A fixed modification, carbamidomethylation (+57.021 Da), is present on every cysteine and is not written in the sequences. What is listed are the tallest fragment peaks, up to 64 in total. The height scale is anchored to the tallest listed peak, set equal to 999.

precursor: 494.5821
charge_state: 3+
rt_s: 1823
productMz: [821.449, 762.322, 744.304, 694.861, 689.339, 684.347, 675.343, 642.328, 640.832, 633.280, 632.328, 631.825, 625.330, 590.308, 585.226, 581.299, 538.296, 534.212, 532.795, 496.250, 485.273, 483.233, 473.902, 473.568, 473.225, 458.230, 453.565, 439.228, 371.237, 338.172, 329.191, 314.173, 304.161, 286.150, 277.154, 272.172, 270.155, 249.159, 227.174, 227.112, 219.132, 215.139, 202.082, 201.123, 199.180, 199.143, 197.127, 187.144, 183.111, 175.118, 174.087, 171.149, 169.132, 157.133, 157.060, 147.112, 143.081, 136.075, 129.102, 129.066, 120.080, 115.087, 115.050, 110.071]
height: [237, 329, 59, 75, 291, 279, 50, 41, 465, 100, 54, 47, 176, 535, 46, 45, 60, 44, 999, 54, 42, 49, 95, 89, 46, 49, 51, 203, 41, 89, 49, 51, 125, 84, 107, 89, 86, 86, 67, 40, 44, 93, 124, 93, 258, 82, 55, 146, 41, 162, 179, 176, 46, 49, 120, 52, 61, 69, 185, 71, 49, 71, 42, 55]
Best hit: NSTDSRPVSVTYR
Posterior probability: 0.99
Alternatives: n/a
Calculated mass: 1480.7270 Da
Error: -1.7 ppm
Bonds covered: 9 of 12
Protein: WD repeat-containing protein 20 (WDR20, Q8TBZ3)
Location: 356-368
Protein's organism: Homo sapiens
Order taken from the database: S5-R6, P7-V8, T11-Y12
Peak annotations: 532.795 -> y9^2, 590.308 -> y10^2, 640.832 -> y11^2, 684.347 -> y12^2, 821.449 -> y7, 439.228 -> y3, 174.087 -> a2, 625.330 -> y5, 175.118 -> y1, 304.161 -> y5-H2O^2, 202.082 -> b2, 201.123 -> internal VT, 136.075 -> imm. Y, 538.296 -> y4, 197.127 -> internal PV, 632.328 -> y11-H2O^2 13C, 675.343 -> y12-H2O^2, 631.825 -> y11-H2O^2, 169.132 -> internal PV-CO, 581.299 -> y10-H2O^2, 183.111 -> internal VT-H2O

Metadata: In terms of species, the sample is from Homo sapiens. Proteolytic enzyme: trypsin. The spectra were recorded with HCD fragmentation.